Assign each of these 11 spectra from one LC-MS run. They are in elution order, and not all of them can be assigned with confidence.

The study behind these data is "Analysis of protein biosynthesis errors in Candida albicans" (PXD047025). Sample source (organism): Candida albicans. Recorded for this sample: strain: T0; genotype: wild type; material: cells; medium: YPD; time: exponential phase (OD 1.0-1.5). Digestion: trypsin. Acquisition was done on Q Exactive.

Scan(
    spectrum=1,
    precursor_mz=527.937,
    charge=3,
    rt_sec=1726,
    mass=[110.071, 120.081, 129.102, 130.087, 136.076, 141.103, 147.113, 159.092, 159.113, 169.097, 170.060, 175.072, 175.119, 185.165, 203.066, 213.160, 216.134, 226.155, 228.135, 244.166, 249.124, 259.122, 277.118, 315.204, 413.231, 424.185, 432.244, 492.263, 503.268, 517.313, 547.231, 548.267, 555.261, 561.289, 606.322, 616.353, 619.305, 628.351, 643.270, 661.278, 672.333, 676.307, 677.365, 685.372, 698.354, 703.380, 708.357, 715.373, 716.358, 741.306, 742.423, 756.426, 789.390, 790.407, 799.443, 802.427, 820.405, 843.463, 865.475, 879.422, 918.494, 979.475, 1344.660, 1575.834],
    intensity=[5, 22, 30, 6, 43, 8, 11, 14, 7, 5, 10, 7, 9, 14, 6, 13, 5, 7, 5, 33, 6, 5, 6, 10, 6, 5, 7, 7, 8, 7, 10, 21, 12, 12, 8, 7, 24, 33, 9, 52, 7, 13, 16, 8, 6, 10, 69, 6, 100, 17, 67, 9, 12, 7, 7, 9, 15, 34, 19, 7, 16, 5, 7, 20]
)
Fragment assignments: y1-H2O = 129.102, y1-NH3 = 130.087, imm. Y = 136.076, y1 = 147.113, b4 = 503.268, y5 = 548.267, b5 = 616.353, y6 = 619.305, b6-H2O = 685.372, y7-H2O = 698.354, b6 = 703.380, y7 = 716.358, y8 = 879.422
Rank 1: M[+15.9949]KLNISYPAN[+0.9840]GTQK
Est. probability: 90%
Other candidates: M[+15.9949]KLNISYPANGTQ[+0.9840]K 5%
Theoretical neutral mass: 1580.7868 Da | Protein: Small ribosomal subunit protein eS6 (RPS6A, A0A1D8PL99)

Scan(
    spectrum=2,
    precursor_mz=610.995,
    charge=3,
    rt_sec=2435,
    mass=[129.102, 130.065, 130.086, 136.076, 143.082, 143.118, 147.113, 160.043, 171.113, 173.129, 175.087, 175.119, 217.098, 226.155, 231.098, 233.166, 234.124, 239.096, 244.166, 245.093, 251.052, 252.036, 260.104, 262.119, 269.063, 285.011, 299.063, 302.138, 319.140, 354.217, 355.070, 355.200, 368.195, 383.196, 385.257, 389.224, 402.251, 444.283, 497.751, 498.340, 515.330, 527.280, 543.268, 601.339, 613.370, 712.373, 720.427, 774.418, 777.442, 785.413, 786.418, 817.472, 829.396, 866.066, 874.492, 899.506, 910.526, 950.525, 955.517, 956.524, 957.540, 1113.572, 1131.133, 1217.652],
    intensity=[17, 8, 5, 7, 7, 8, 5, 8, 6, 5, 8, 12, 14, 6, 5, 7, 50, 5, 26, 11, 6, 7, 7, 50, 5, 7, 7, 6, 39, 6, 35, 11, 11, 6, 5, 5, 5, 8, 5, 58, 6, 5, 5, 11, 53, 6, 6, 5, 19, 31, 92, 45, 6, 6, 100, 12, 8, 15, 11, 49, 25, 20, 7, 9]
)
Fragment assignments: b2 = 143.082, y1 = 175.119, y3 = 385.257, y6(2+) = 389.224, y6 = 777.442, y7 = 874.492
Rank 1: AASDVAVTELPPTH[+57.0215]PIR
Est. probability: 35%
Other candidates: none in contention

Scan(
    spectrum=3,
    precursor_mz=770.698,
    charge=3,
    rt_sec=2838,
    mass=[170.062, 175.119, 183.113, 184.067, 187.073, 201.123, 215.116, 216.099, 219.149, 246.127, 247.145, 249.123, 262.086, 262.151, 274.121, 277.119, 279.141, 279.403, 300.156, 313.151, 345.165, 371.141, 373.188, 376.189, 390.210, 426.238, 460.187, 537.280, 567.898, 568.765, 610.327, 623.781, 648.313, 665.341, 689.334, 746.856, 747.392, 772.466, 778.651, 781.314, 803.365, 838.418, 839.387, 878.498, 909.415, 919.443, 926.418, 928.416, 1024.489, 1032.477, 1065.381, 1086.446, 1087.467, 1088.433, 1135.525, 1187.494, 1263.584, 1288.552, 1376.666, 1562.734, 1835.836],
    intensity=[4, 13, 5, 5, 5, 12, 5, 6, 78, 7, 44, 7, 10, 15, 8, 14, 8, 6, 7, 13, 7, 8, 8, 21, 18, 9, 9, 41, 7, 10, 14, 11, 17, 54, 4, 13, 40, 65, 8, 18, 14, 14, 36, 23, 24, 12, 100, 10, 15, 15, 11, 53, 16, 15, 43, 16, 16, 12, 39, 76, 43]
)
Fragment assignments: none made
Rank 1: unidentified

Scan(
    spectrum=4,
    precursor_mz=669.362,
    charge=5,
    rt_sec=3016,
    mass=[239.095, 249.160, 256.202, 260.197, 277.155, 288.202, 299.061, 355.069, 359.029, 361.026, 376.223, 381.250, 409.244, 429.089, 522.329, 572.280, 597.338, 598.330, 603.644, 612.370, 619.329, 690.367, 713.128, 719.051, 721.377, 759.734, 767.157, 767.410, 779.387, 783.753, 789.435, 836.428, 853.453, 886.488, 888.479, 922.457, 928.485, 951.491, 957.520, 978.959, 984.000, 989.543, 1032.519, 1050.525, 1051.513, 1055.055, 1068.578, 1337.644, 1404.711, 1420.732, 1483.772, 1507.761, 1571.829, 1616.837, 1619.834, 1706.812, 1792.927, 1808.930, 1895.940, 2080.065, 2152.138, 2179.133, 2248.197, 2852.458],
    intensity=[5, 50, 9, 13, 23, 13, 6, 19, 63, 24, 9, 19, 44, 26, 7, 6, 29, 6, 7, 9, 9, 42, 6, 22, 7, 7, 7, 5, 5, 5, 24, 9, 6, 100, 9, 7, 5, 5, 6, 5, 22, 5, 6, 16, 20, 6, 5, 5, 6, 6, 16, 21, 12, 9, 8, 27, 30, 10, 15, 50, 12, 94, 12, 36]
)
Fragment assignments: a2 = 249.160, b2 = 277.155, b3 = 376.223, int(LAPV) = 381.250, y5 = 619.329, y6 = 690.367, y7 = 789.435, y8 = 886.488, y26(3+) = 951.491, y9 = 957.520, y26 = 2852.458
Rank 1: YIVLASHLGRPNGERNDKYSLAPVATELEK via the M+2 peak
Est. probability: 85%
Other candidates: none in contention
Theoretical neutral mass: 3339.7575 Da | Protein: Phosphoglycerate kinase (PGK1, P46273)

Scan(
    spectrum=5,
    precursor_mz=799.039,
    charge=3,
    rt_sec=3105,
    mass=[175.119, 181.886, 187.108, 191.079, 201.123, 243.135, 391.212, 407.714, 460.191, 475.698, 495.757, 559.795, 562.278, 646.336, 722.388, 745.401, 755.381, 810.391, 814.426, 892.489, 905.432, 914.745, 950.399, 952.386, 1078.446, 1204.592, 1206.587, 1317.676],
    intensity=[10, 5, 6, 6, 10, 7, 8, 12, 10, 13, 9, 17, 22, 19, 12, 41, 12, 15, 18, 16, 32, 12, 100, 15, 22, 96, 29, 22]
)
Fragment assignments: y1 = 175.119, int(C[+57.0215]LAD) = 460.191, y8(2+) = 475.698, y4 = 562.278, b5 = 646.336, b6 = 745.401, b7 = 905.432, y8 = 950.399, y9 = 1078.446, b10 = 1204.592, b11 = 1317.676
Rank 1: GRVFE[+57.0215]VC[+57.0215]LADLQGSEDHSYR
Est. probability: 20%
Other candidates: [+57.0215]-GRVFEVC[+57.0215]LADLQGSEDHSYR 15%

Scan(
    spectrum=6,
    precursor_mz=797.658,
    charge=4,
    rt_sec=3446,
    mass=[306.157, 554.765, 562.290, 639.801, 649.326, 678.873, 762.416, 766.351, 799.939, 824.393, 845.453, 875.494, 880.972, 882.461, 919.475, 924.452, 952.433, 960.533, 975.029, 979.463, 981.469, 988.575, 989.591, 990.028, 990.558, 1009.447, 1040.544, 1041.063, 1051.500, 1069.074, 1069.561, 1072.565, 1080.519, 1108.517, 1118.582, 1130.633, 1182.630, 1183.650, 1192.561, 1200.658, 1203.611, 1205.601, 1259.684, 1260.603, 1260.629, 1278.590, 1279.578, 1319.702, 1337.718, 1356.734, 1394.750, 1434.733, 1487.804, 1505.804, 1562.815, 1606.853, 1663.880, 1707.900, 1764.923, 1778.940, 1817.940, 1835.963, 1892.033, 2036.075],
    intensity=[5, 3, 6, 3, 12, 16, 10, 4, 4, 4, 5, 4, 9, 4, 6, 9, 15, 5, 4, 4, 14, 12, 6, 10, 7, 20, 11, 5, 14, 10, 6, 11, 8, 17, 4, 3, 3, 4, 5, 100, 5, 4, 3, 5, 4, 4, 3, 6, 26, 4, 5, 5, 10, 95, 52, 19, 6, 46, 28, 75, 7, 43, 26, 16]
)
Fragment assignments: int(PAH) = 306.157, b10(2+) = 554.765, y5 = 562.290, b12-H2O(2+) = 639.801, y6 = 649.326, y7 = 762.416, b7 = 766.351, y16-H2O(2+) = 845.453, y8 = 875.494, y17-H2O(2+) = 880.972, y9 = 988.575, y19(2+) = 990.028, b9 = 1009.447, y20(2+) = 1040.544, a10 = 1080.519, b10 = 1108.517, y11 = 1200.658, b12-H2O = 1278.590, b12-NH3 = 1279.578, y12-H2O = 1319.702, y12 = 1337.718, y14-H2O = 1487.804, y14 = 1505.804, y15 = 1606.853, y16 = 1707.900, y17 = 1778.940, y18 = 1892.033
Rank 1: GTLEGH[+57.0215]NGWVTSLATTPAHPDLLLSGSRDK
Est. probability: 35%
Other candidates: GTLE[+57.0215]GHNGWVTSLATTPAHPDLLLSGSRDK 20%; [+57.0215]-GTLEGHNGWVTSLATTPAHPDLLLSGSRDK 10%

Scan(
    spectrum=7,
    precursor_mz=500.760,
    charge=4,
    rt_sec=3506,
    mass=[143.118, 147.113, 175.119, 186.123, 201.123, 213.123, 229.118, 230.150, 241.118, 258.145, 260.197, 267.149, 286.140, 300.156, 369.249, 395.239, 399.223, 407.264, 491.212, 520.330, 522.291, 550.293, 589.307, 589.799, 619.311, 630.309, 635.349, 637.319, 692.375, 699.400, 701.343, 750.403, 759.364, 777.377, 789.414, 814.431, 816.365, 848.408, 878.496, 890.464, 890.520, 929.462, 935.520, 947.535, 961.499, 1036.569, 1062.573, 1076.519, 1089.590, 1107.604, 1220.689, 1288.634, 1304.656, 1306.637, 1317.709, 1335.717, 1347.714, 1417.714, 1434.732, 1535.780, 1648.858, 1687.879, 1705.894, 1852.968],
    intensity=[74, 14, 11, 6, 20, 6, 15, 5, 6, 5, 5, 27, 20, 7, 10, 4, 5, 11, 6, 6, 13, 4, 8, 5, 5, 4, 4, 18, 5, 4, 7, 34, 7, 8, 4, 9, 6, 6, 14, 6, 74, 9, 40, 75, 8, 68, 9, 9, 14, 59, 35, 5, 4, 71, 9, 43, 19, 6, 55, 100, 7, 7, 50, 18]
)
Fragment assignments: y1 = 175.119, a2 = 267.149, y4 = 520.330, y13(3+) = 550.293, y9(2+) = 589.307, y5 = 635.349, y7 = 890.520, y8 = 1062.573, y10-H2O = 1288.634, y10 = 1306.637, y11-NH3 = 1417.714, y11 = 1434.732, y12 = 1535.780, y13 = 1648.858, y14-H2O = 1687.879, y14 = 1705.894, y15 = 1852.968
Rank 1: FFGLTKEDD[+57.0215]VRDFVVR
Est. probability: 45%
Other candidates: FFGLTKED[+57.0215]DVRDFVVR 15%; FFGLTKEDDVRD[+57.0215]FVVR 10%

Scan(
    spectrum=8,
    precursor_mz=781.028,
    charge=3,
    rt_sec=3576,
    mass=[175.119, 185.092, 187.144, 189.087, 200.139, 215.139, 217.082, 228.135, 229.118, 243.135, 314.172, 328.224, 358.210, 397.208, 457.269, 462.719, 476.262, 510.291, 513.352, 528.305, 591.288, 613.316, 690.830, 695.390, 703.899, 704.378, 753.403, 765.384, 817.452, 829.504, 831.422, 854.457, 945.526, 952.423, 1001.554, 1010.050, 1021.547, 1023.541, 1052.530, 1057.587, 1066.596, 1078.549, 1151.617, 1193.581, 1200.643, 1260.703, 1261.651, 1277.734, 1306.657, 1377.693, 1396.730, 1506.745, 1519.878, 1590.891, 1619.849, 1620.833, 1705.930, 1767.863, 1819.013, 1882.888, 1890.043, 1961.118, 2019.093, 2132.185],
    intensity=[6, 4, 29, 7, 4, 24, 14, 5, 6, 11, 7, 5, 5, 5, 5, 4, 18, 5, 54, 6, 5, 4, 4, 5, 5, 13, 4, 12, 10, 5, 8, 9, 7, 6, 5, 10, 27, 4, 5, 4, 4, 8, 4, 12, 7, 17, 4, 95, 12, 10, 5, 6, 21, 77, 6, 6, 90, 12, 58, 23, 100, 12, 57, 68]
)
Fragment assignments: y1 = 175.119, a2 = 189.087, b2 = 217.082, y4 = 476.262, y5 = 591.288, y6 = 704.378, y7 = 817.452, y9 = 1021.547, y12 = 1396.730, y15 = 1767.863, y16 = 1882.888
Rank 1: SELEN[+0.9840]NQEC[+57.0215]SKGFILDGFPR
Est. probability: 45%
Other candidates: SELENN[+0.9840]QEC[+57.0215]SKGFILDGFPR 35%; SELENNQ[+0.9840]EC[+57.0215]SKGFILDGFPR 10%
Protein: Adenylate kinase (ADK1, Q5A4Q1)

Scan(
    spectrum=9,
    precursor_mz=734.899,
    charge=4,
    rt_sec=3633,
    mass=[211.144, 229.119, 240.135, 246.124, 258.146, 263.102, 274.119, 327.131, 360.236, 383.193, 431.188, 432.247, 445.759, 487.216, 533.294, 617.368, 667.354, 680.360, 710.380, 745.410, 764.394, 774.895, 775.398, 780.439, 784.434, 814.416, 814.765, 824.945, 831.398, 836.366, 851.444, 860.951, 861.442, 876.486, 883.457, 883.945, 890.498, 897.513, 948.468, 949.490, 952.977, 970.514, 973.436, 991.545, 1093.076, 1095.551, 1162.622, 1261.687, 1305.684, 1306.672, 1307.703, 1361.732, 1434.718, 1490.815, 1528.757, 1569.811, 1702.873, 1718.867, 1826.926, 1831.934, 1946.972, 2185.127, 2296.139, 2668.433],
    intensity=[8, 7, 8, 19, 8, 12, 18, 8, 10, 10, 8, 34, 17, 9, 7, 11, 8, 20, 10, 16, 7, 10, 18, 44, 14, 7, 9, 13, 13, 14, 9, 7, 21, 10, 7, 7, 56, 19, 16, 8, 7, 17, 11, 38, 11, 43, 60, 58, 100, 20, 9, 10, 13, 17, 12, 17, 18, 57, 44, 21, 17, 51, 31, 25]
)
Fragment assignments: y5-H2O(2+) = 258.146, int(PIGD) = 383.193, y4 = 432.247, y8(2+) = 445.759, y5 = 533.294, b6 = 667.354, y6 = 680.360, b14(2+) = 745.410, b7 = 780.439, y8 = 890.498, y9 = 991.545, b11 = 1162.622, b12 = 1261.687
Rank 1: SKTVH[+57.0215]GIPIGDVVESQQITPIFTPSTK
Est. probability: 20%
Other candidates: [+57.0215]-SKTVHGIPIGDVVESQQITPIFTPSTK 10%; SK[+57.0215]TVHGIPIGDVVESQQITPIFTPSTK 5%

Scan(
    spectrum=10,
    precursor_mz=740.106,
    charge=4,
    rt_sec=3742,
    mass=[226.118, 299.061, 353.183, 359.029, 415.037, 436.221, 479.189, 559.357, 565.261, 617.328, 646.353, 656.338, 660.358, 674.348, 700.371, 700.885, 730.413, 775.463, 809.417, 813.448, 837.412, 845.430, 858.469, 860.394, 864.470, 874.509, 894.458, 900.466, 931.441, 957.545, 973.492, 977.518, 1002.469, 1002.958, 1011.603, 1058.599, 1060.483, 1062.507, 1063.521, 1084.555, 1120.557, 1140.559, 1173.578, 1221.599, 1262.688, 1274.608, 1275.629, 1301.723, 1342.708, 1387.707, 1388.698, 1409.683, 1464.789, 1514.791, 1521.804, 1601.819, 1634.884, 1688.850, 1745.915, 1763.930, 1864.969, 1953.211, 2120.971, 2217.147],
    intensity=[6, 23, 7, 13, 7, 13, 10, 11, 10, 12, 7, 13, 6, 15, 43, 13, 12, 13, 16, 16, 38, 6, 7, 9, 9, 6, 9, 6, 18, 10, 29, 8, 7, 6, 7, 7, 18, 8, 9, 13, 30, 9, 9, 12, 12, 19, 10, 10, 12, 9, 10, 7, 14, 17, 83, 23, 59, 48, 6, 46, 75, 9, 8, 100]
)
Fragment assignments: a6 = 646.353, b6-H2O = 656.338, b6 = 674.348, a7 = 809.417, b7 = 837.412, y6 = 860.394, y7 = 931.441, y8 = 1060.483, b10 = 1062.507, y9 = 1173.578, b22(2+) = 1221.599, y10 = 1274.608, y11 = 1387.707, y13 = 1601.819, y18 = 2120.971
Rank 1: VRTDTTYPAGFM[+15.9949]DVITLEATNEH[+57.0215]FR
Est. probability: 25%
Other candidates: VRTDTTYPAGFM[+15.9949]DVITLEATNE[+57.0215]HFR 15%

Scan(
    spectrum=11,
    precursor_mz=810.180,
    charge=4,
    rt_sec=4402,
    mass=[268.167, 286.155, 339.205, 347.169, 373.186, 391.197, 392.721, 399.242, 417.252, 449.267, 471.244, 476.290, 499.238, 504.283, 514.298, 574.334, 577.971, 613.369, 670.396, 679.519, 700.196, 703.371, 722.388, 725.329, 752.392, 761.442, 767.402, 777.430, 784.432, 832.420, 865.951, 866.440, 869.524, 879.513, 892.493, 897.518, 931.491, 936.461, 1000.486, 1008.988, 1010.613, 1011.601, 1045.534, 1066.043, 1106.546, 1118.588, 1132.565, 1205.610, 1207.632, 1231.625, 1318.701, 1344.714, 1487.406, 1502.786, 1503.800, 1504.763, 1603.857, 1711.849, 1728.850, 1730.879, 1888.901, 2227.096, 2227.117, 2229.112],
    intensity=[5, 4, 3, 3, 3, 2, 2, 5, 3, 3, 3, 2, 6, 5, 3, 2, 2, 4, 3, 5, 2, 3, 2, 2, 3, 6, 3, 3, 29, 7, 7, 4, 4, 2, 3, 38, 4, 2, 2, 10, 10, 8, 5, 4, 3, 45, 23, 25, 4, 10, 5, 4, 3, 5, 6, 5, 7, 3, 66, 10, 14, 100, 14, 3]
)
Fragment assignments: int(PLG) = 268.167, int(PLGA) = 339.205, y3 = 347.169, b8(2+) = 392.721, b9(2+) = 449.267, int(PLGAC[+57.0215]) = 499.238, b5 = 514.298, y5 = 574.334, b6 = 613.369, b7 = 670.396, y6 = 703.371, b8-NH3 = 767.402, b8 = 784.432, y7 = 832.420, a9 = 869.524, b9-H2O = 879.513, b9 = 897.518, y8 = 931.491, y17-NH3(2+) = 936.461, y19-NH3(2+) = 1000.486, y19(2+) = 1008.988, b10 = 1010.613, y9 = 1045.534, y10 = 1132.565, y11 = 1231.625, y12 = 1344.714, y14 = 1502.786, y14 isotope = 1503.800, y16-NH3 = 1711.849, y16 = 1728.850, y17 = 1888.901, y21 = 2227.096
Rank 1: KASLNVGNILPLGAC[+57.0215]PEGTIVSNVEEKVGDR via the M+1 peak
Est. probability: 99%
Other candidates: none in contention
Theoretical neutral mass: 3235.6871 Da | Protein: Large ribosomal subunit protein uL2 (RPL2, A0A1D8PF08)